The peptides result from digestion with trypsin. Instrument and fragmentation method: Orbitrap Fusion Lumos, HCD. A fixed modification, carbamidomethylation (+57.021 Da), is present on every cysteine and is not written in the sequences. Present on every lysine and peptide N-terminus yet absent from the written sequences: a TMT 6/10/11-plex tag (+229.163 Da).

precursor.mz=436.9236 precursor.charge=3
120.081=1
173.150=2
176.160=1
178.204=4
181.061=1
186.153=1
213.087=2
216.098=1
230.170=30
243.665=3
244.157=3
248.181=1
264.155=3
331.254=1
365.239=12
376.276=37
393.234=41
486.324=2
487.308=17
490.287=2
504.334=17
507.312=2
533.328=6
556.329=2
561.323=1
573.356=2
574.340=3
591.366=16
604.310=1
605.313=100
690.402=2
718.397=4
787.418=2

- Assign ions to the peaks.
  y1 = 376.276, y2 = 504.334, y3 = 591.366, b1 = 393.234, b2 = 490.287, b3 = 605.313, b4 = 718.397, y2-H2O = 486.324, y2-NH3 = 487.308, y2-NH3^2 = 244.157, y3-H2O = 573.356, y3-NH3 = 574.340, b5-H2O = 787.418, a1 = 365.239, a4 = 690.402, PD internal = 213.087, SQ internal = 216.098, cleaved tag = 230.170

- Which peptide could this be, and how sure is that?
  1. YPDISQK (secure, 99%)